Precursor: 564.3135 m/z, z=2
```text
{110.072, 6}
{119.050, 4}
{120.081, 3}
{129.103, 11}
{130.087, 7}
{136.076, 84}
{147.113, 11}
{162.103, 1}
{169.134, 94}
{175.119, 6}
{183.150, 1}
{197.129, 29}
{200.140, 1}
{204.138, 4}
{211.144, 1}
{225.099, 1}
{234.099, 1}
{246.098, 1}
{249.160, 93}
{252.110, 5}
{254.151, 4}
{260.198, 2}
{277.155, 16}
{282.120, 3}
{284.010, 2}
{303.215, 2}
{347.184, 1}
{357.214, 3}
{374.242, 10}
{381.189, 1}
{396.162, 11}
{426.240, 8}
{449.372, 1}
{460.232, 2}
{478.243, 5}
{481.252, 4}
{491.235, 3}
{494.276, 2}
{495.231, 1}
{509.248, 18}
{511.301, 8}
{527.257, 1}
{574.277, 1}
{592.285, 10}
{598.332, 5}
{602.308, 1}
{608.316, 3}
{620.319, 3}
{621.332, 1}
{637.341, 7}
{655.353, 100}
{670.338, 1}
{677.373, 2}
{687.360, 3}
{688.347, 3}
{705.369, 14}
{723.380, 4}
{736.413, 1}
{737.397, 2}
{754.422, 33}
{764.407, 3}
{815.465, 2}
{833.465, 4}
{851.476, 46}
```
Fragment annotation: 147.113 [y1], 260.198 [y2], 374.242 [y3], 511.301 [y4], 598.332 [y5], 655.353 [y6], 754.422 [y7], 851.476 [y8], 426.240 [y8++], 277.155 [b2], 129.103 [y1-H2O], 130.087 [y1-NH3], 357.214 [y3-NH3], 494.276 [y4-NH3], 637.341 [y6-H2O], 736.413 [y7-H2O], 737.397 [y7-NH3], 833.465 [y8-H2O], 249.160 [a2], 169.134 [int PV-CO], 183.150 [int LP-CO], 197.129 [int PV], 211.144 [int LP], 225.099 [int SH], 252.110 [int HN], 254.151 [int PVG], 282.120 [int GSH], 381.189 [int VGSH], 396.162 [int GSHN], 478.243 [int PVGSH], 592.285 [int PVGSHN], 110.072 [Imm-H], 136.076 [Imm-Y]
Best match: YLPVGSHNLK, probability 99%
PTMs: none | Elemental formula: C52H82N14O14 | Monoisotopic mass: 1126.6135 Da | Error: -0.9 ppm | Cleavages seen: 8 of 9 | Source protein: DNA polymerase epsilon catalytic subunit A (POLE, Q07864) | Protein positions: 416-425 | Measured neutral mass: 1126.612 Da | Residues whose order the peaks leave open: Y1-L2

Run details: Taxonomy: Homo sapiens. Fragment ions were generated by HCD.